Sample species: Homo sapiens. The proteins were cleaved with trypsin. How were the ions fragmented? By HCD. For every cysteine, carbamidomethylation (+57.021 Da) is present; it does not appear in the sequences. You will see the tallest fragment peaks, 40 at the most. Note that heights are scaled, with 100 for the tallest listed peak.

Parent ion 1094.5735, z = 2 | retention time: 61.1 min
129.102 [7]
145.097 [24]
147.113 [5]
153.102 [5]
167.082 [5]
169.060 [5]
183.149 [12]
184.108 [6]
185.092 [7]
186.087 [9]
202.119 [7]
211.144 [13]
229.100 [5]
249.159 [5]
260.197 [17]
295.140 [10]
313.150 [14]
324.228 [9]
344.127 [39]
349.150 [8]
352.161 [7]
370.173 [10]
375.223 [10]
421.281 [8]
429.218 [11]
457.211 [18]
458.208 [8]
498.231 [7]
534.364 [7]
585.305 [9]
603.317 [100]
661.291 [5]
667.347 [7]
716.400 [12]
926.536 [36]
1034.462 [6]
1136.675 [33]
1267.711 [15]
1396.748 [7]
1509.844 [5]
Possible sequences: {"EGKGQYLEM(+15.99)PLPLLPMDLK": "fairly high, 90%"}
Mods: oxidation on M9
Theoretical neutral mass: 2187.1319 Da
Precursor mass error: +0.2 ppm
Species: Homo sapiens
Observed mass: 2187.132 Da
Matched peaks:
147.113	y1
260.197	y2
375.223	y3
603.317	y5
716.400	y6
926.536	y8
1136.675	y10
129.102	y1-H2O
585.305	y5-H2O
169.060	b2-H2O
1034.462	b9-H2O
183.149	int PL-CO
186.087	int GQ
211.144	int PL
229.100	int PM
324.228	int LPL
344.127	int PMD
349.150	int GQY
421.281	int PLPL
457.211	int LPMD
534.364	int PLPLL
667.347	int PLLPMD